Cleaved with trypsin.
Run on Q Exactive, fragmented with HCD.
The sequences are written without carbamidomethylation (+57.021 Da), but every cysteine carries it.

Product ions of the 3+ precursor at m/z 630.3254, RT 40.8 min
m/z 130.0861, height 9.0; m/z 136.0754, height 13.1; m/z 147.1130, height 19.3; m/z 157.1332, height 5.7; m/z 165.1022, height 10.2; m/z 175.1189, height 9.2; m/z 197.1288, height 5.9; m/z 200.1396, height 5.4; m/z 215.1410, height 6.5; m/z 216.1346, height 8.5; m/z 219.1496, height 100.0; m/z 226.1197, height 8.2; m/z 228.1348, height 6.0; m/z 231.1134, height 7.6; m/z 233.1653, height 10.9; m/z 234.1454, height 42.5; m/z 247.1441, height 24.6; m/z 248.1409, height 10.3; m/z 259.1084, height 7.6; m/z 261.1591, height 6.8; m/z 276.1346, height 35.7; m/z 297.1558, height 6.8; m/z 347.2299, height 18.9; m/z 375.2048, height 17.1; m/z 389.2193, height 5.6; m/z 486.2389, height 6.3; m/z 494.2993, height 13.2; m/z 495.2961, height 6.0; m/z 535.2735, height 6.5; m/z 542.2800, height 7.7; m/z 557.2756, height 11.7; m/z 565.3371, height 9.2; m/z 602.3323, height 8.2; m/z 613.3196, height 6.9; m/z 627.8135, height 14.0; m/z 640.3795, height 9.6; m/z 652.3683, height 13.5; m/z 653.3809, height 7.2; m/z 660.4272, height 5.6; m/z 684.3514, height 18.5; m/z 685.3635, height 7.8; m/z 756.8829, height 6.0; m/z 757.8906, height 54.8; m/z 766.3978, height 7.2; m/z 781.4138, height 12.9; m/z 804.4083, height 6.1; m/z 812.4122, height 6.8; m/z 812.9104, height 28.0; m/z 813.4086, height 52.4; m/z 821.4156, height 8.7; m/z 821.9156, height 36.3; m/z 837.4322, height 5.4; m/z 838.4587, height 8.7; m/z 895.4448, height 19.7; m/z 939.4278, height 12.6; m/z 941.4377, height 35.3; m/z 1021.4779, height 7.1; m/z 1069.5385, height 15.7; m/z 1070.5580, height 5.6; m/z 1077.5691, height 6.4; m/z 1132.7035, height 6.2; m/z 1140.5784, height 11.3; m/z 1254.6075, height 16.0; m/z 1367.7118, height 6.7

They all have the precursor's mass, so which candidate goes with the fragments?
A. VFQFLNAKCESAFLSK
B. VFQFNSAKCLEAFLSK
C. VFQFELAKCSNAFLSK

A, i.e. VFQFLNAKCESAFLSK. Per candidate, the matched b and y ions number 20 for A, 12 for B and 13 for C.

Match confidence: 0.99
Assigned peaks: y_1 = 147.1130 | y_2 = 234.1454 | y_3 = 347.2299 | y_4 = 494.2993 | y_5 = 565.3371 | y_6 = 652.3683 | y_7 = 781.4138 | y_8 = 941.4377 | y_9 = 1069.5385 | y_9^2 = 535.2735 | y_10 = 1140.5784 | y_11 = 1254.6075 | y_11^2 = 627.8135 | y_12 = 1367.7118 | y_12^2 = 684.3514 | y_13^2 = 757.8906 | y_14^2 = 821.9156 | y_15^2 = 895.4448 | b_2 = 247.1441 | b_3 = 375.2048 | y_1-NH3 = 130.0861 | y_2-H2O = 216.1346 | y_14-H2O^2 = 812.9104 | y_14-NH3^2 = 813.4086 | a_2 = 219.1496 | int(AK) = 200.1396 | int(LN) = 228.1348 | int(FL-CO) = 233.1653 | int(FQ-CO) = 248.1409 | int(FL) = 261.1591 | int(FQ) = 276.1346 | int(QFL) = 389.2193